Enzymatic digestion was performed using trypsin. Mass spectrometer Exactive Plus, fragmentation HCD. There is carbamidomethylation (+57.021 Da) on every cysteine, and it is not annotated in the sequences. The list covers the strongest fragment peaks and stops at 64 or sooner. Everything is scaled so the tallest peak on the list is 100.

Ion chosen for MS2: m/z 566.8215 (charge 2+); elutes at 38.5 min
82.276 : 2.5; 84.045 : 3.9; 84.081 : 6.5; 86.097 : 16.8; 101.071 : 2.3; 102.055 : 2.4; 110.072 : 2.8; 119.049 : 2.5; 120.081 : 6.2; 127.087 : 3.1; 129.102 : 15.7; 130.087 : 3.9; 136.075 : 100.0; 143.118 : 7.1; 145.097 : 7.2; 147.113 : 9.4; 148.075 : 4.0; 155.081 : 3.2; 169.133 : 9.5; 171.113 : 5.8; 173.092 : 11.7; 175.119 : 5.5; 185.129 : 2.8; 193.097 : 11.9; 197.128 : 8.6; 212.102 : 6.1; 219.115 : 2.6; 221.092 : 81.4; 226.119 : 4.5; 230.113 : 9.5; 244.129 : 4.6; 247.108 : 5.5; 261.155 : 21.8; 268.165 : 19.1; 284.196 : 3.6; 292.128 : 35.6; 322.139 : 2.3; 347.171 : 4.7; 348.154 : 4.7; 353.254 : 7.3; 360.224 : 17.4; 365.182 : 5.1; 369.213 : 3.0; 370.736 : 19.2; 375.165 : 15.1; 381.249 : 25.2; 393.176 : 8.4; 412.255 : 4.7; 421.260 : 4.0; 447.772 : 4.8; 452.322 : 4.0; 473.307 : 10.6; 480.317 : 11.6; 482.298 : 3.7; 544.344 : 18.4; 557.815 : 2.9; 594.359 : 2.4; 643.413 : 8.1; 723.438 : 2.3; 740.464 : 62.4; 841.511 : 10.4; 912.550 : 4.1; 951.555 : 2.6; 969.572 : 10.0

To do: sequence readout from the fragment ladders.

Precursor m/z = 566.8215, charge = 2+, neutral mass = 1131.628 Da.

The y series goes from the C-terminus, and its starting value is water plus a proton (19.018):
y1 147.113: +128.095 = K
y2 261.155: +114.042 = N
y3 360.224: +99.069 = V
y4 473.307: +113.083 = L/I
y5 544.344: +71.037 = A
y6 643.413: +99.069 = V
y7 740.464: +97.051 = P
y8 841.511: +101.047 = T
y9 912.550: +71.039 = A
y10 969.572: +57.022 = G
From the final y ion to the full peptide (MH+): 163.06 = Y

b series from the N-terminal end, starting value H+ (1.007):
b2 221.092: +220.085 = possibly G + Y
b3 292.128: +71.036 = A
b4 393.176: +101.048 = T

Result: YGATPVALVNK, 1131.629 Da (calculated). The mass differences alone cannot distinguish L from I.

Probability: 0.99
Fragment ions: 84.081 -> immonium K-17, 86.097 -> immonium L/I, 129.102 -> y_1-18, 130.087 -> y_1-17, 136.075 -> immonium Y, 143.118 -> int(VA-28), 145.097 -> int(AT-28), 147.113 -> y_1, 155.081 -> int(AT-18), 169.133 -> int(PV-28), 171.113 -> int(VA), 173.092 -> int(AT), 185.129 -> int(AL), 193.097 -> a_2, 197.128 -> int(PV), 212.102 -> int(GAT-18), 221.092 -> b_2, 230.113 -> int(GAT), 244.129 -> y_2-17, 261.155 -> y_2, 268.165 -> int(PVA), 284.196 -> int(VAL), 292.128 -> b_3, 360.224 -> y_3, 365.182 -> a_4, 369.213 -> int(ATPV), 370.736 -> y_7^2+, 375.165 -> b_4-18, 381.249 -> int(PVAL), 393.176 -> b_4, 412.255 -> y_8-18^2+, 421.260 -> y_8^2+, 447.772 -> y_9-18^2+, 473.307 -> y_4, 480.317 -> int(PVALV), 544.344 -> y_5, 557.815 -> p-18^2+, 594.359 -> int(PVALVN), 643.413 -> y_6, 723.438 -> y_7-17, 740.464 -> y_7, 841.511 -> y_8, 912.550 -> y_9, 951.555 -> y_10-18, 969.572 -> y_10